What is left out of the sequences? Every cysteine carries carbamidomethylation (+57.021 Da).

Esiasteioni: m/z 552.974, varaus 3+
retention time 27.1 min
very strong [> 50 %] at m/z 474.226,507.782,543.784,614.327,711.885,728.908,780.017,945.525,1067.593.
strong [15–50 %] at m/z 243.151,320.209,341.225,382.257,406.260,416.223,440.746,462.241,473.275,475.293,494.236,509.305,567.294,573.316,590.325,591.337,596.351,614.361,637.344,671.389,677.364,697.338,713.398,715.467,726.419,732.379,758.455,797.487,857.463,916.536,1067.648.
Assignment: VTFNKPIGSVSVSGHK (prob. 90%)
PTMs: none
Theoretical neutral mass: 1655.8995 Da
Protein match: Serine decarboxylase (SDC, Q9MA74)
Protein positions: 299-314
Order taken from the database: V1-T2, F3-N4, P6-I7, G8-S9, S11-K16
Identified fragments: 462.241 b4 | 573.316 b5-NH3 | 590.325 b5 | 614.327 y6 | 713.398 y7 | 728.908 y14++ | 857.463 y9 | 1067.593 y11

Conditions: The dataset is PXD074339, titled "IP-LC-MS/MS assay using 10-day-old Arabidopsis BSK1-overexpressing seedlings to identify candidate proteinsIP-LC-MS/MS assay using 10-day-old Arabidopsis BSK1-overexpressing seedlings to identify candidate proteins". Species sampled: Arabidopsis thaliana. Conditions of this sample: material: seedlings; time: 10 days; extract: anti-GFP immunoprecipitation. Proteolysis was carried out with trypsin. Mass spectrometer timsTOF Pro, fragmentation CID.